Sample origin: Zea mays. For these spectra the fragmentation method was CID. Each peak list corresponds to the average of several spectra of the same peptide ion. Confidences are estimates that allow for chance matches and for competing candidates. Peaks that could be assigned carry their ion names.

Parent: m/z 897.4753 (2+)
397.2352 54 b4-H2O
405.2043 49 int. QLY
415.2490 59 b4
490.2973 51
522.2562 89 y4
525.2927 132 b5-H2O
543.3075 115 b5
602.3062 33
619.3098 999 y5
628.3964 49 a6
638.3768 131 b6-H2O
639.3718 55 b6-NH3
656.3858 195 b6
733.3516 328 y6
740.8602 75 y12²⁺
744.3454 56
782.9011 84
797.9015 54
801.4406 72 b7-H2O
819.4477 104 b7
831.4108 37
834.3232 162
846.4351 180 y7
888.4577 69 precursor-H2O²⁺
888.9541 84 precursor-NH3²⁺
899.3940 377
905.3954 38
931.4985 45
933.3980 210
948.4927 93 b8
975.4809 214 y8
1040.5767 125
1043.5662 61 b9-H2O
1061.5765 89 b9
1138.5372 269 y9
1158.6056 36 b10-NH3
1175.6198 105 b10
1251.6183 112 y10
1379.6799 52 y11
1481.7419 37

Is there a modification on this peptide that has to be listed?
No, there is none to report.

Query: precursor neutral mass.
The value is 1792.936 Da, the product of (m/z − 1.00728) and 2.

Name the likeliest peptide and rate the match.
TVLTQLYELNPPSYR (0.99)

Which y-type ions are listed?
y4, y5, y6, y7, y8, y9, y10, y11 and y12.